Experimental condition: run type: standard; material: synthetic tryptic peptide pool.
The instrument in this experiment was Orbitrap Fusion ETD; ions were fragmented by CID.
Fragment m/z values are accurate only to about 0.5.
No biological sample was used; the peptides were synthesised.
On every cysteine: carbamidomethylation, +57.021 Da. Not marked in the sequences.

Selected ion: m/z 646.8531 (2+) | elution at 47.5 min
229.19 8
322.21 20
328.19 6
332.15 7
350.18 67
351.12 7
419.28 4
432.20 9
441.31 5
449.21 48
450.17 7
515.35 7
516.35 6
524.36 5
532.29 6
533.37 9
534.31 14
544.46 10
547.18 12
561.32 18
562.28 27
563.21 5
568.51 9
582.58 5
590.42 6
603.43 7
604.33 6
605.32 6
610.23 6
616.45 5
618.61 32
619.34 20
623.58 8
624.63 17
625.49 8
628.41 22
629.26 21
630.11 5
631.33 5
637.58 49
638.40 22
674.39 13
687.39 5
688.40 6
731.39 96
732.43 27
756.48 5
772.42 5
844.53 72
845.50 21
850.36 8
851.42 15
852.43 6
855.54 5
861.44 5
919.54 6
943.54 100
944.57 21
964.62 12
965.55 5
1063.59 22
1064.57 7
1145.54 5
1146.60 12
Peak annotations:
y4 432.20
y5 561.32
y6 674.39
y7 731.39
y8 844.53
y9 943.54
b2 350.18
b3 449.21
b4 562.28
b5 619.34
b6 732.43
b7 861.44
b10 1146.60
y2-NH3 229.19
b2-H2O 332.15
b4-H2O 544.46
a2 322.21
a4 534.31
precursor-H2O++ 637.58
b2 isotope 351.12
b3 isotope 450.17
b4 isotope 563.21
y8 isotope 845.50
y9 isotope 944.57
Leading candidate: YWVIGLEEGVK
Estimated confidence: 0.99
Mods: none
Bonds covered: 7 of 10
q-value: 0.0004
Neutral mass: 1291.692 Da
Termini: one end was not made by the enzyme